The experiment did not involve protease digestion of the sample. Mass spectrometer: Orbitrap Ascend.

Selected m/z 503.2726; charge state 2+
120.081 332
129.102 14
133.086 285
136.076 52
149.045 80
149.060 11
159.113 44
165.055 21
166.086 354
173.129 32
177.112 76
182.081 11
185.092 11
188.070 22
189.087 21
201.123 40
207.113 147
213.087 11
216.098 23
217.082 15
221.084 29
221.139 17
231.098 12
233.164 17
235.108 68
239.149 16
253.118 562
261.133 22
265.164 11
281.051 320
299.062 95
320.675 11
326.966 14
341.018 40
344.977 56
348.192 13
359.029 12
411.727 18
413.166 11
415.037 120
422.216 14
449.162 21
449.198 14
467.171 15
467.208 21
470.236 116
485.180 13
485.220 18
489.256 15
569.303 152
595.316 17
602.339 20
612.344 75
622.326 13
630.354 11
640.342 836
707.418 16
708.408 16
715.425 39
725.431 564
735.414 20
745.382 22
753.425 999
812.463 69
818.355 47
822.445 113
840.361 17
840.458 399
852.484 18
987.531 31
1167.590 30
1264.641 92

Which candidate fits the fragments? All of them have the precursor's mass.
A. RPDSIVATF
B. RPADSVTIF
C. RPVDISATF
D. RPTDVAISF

D
Matching b and y ions: 3 for A, 2 for B, 2 for C and 8 for D.

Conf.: secure
Peak assignments: 166.086 [y1], 253.118 [y2], 470.236 [b4], 569.303 [b5], 640.342 [b6], 320.675 [b6 2+], 753.425 [b7], 840.458 [b8], 235.108 [y2-H2O], 348.192 [y3-H2O], 622.326 [b6-H2O], 735.414 [b7-H2O], 822.445 [b8-H2O], 411.727 [b8-H2O 2+], 612.344 [a6], 725.431 [a7], 812.463 [a8], 173.129 [int IS-CO], 189.087 [int TD-CO], 201.123 [int IS], 217.082 [int TD], 120.081 [imm F]
Apparently also in the isolation window: NEPDEAHLIQRW (3+), giving 489.256 [y3], 602.339 [y4], 715.425 [y5], 852.484 [y6], 1167.590 [y9], 1264.641 [y10]